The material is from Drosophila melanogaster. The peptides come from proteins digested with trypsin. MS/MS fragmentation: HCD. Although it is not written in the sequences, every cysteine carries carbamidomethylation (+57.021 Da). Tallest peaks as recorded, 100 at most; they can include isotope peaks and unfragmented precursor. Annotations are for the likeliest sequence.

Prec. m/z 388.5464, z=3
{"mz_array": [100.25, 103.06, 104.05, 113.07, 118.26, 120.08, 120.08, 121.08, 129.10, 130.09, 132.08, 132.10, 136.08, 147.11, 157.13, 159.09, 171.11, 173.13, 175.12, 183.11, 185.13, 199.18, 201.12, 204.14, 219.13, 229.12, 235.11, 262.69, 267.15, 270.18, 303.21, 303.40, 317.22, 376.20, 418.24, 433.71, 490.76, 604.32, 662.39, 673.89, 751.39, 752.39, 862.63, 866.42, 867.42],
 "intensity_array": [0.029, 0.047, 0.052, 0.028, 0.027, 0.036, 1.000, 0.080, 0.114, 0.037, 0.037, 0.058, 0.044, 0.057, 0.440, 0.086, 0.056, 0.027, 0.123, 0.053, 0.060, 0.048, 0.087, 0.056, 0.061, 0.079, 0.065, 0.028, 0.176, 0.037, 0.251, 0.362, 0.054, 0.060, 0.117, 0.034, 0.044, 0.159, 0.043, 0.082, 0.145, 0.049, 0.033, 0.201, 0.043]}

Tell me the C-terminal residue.
Arginine, i.e. R.

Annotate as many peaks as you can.
120.08 -> F immonium; 121.08 -> F immonium 13C; 157.13 -> a2; 159.09 -> W immonium; 175.12 -> y1; 185.13 -> b2; 201.12 -> internal-LD-CO; 229.12 -> internal-LD; 303.21 -> y2; 376.20 -> y5^2; 418.24 -> y3; 433.71 -> y6^2; 604.32 -> y4; 751.39 -> y5; 752.39 -> y5 13C; 866.42 -> y6; 867.42 -> y6 13C

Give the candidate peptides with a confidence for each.
AILDFWDKR (prob. 99%)

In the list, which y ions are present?
y1, y2, y3, y4, y5 and y6.

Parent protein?
Alcohol dehydrogenase (Adh, P00334), residues 119 to 127 (other genes whose proteins hold it: 1).

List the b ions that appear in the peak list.
b2.